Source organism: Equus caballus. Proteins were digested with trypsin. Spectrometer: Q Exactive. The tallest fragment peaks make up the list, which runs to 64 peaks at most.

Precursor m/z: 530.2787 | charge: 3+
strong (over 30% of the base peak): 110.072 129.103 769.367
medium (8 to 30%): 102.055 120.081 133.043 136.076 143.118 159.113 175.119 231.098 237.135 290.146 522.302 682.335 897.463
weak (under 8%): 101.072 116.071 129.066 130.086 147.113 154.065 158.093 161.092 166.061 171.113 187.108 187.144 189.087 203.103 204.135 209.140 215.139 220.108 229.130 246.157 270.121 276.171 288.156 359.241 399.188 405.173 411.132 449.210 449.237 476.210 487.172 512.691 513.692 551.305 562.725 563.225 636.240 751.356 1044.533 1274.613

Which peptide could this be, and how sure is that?
KSVTEFKSC[Carbamidomethyl]YLAR [99%]

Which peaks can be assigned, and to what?
769.367 y6 | 175.119 y1 | 120.081 F immonium | 682.335 y5 | 133.043 C(cam) immonium | 136.076 Y immonium | 102.055 E immonium | 897.463 y7 | 522.302 y4 | 1044.533 y8 | 359.241 y3 | 246.157 y2 | 1274.613 y10 | 158.093 y1-NH3 | 751.356 y6-H2O | 229.130 y2-NH3 | 411.132 internal SC[Carbamidomethyl]Y | 449.237 y7++ | 288.156 internal SVT

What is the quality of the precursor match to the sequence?
+4.0 ppm, based on a calculated m/z of 530.2766.